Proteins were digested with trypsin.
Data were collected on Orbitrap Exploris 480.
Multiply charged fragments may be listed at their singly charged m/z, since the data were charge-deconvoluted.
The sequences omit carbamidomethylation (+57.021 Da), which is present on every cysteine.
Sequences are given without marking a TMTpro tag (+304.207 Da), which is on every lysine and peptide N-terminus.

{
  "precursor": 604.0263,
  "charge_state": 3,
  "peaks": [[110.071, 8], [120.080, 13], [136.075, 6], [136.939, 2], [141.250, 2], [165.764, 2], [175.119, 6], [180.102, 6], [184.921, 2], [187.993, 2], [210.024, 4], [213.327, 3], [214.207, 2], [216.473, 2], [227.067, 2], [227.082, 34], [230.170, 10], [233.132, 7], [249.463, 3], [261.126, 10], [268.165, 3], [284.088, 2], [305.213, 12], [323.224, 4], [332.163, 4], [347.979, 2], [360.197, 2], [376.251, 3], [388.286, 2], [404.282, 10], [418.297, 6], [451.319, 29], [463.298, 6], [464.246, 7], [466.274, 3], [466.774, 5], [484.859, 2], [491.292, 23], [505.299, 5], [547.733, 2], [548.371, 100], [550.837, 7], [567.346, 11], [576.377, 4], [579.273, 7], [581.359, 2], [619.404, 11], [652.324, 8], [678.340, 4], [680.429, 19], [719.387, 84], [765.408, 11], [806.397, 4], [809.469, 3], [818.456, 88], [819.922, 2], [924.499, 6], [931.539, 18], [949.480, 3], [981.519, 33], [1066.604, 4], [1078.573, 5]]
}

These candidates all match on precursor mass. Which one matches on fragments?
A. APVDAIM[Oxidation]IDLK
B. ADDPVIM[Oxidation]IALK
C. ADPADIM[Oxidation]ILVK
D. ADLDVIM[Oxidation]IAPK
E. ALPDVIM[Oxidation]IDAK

(D)
The b and y ions that match come to 2 for A, 2 for B, 2 for C, 8 for D and 2 for E.

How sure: confident
Ions assigned:
m/z 233.132: internal-IM[Oxidation]-CO
m/z 261.126: internal-IM[Oxidation]
m/z 305.213: whole tag
m/z 332.163: internal-M[Oxidation]IA
m/z 360.197: internal-VIM[Oxidation]
m/z 376.251: b1
m/z 451.319: y1
m/z 548.371: y2
m/z 619.404: y3
m/z 719.387: b4
m/z 818.456: b5
m/z 931.539: b6
m/z 1078.573: b7